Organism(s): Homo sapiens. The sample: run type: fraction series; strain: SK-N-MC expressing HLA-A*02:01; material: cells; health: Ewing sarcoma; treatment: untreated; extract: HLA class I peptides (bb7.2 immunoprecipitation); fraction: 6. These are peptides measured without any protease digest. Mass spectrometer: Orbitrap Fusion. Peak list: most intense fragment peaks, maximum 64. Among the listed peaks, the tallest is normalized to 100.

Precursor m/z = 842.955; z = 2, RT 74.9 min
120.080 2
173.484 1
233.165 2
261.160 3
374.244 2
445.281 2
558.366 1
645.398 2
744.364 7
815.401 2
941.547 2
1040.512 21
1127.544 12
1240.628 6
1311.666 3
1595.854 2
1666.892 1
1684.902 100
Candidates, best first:
1) FLLALSPQAPGSRGAEA (99%)
Bonds covered: 8 of 16
Species: Homo sapiens
Residues the ladder does not order: F1-L2, P7-Q8, P10-E16
Fragment annotation:
120.080 2 imm. F
173.484 1 none
233.165 2 a2
261.160 3 b2
374.244 2 b3
445.281 2 b4
558.366 1 b5
645.398 2 b6
744.364 7 y8
815.401 2 y9
941.547 2 b9
1040.512 21 y11
1127.544 12 y12
1240.628 6 y13
1311.666 3 y14
1595.854 2 b16
1666.892 1 none
1684.902 100 precursor